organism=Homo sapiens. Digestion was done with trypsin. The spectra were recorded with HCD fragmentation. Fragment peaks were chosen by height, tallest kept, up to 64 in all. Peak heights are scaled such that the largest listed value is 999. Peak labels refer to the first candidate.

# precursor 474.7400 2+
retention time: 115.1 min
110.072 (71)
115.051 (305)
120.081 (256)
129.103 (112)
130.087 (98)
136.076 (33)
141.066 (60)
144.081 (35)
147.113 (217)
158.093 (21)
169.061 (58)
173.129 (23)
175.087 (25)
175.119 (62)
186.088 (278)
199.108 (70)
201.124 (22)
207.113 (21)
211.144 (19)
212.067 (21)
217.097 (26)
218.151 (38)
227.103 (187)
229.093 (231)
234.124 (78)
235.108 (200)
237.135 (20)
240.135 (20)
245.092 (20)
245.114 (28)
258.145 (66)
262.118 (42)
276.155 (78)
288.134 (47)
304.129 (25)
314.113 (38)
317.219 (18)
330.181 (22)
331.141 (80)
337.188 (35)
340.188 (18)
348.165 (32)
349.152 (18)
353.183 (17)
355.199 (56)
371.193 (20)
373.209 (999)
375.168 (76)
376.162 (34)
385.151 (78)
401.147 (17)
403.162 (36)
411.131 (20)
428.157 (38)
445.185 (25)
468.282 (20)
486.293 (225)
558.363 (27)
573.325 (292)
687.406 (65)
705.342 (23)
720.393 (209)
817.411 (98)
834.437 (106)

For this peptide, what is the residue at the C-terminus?
K, that is, lysine.

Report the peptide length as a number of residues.
Peptide length = 8 residues.

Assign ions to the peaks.
115.051,b1
120.081,imm. F
129.103,y1-H2O
130.087,y1-NH3
147.113,y1
173.129,int. SL-CO
199.108,int. PE-CO
201.124,int. SL
207.113,int. FS-CO
211.144,int. LP
212.067,b2-NH3
217.097,int. FS-H2O
227.103,int. PE
229.093,b2
234.124,int. NF-CO
235.108,int. FS
258.145,y2-H2O
262.118,int. NF
276.155,y2
331.141,int. NFS-H2O
340.188,int. LPE
348.165,a3
349.152,int. NFS
355.199,y3-H2O
373.209,y3
376.162,b3
445.185,b4-H2O
468.282,y4-H2O
486.293,y4
573.325,y5
720.393,y6
817.411,y7-NH3
834.437,y7

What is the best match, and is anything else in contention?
{"[Carbamyl]-ANFSLPEK": 0.90}

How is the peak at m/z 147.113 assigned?
The identity of the m/z 147.113 peak is y1: the last residue (K), charge 1+.

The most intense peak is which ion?
Ion y3 is the peak at m/z 373.209: the last 3 residues (PEK), charge 1+.